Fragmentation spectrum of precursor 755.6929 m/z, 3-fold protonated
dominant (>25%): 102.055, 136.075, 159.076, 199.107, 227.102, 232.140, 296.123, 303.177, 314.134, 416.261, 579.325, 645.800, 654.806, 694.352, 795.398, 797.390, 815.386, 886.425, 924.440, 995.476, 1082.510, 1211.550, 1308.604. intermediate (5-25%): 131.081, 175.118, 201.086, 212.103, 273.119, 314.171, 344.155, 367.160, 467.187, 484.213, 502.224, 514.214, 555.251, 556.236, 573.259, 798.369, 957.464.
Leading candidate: ASANSAALEAAPESAETDYLAGR, probability 99%
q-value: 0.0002
Measured neutral mass: 2264.057 Da
Ion assignments:
* 1308.604 = y(12)
* 1082.510 = y(10)
* 795.398 = y(7)
* 579.325 = y(5)
* 227.102 = int PE
* 924.440 = y(8)
* 654.806 = y(12)(2+)
* 199.107 = int PE-28
* 694.352 = y(6)
* 303.177 = y(3)
* 314.134 = int PES
* 995.476 = y(9)
* 296.123 = int PES-18
* 232.140 = y(2)
* 416.261 = y(4)
* 1211.550 = y(11)
* 645.800 = y(12)-18(2+)
* 159.076 = b(2)
* 102.055 = Imm-E
* 815.386 = b(9)
* 136.075 = Imm-Y
* 886.425 = b(10)
* 175.118 = y(1)
* 484.213 = b(6)-18
* 514.214 = int PESAE
* 556.236 = b(7)-17
* 314.171 = int ALE
* 273.119 = int SAN
* 573.259 = b(7)
* 131.081 = a(2)
* 212.103 = b(3)-18
* 957.464 = b(11)
* 201.086 = int EA
* 344.155 = b(4)
* 555.251 = b(7)-18
* 502.224 = b(6)
* 798.369 = b(9)-17

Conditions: The specimen is from Chlorella vulgaris. Sample conditions: material: whole cells; treatment: spark discharge; extract: pellet; time: directly processed. The proteins were cleaved with trypsin. Fragmentation by HCD; spectra measured on Q Exactive.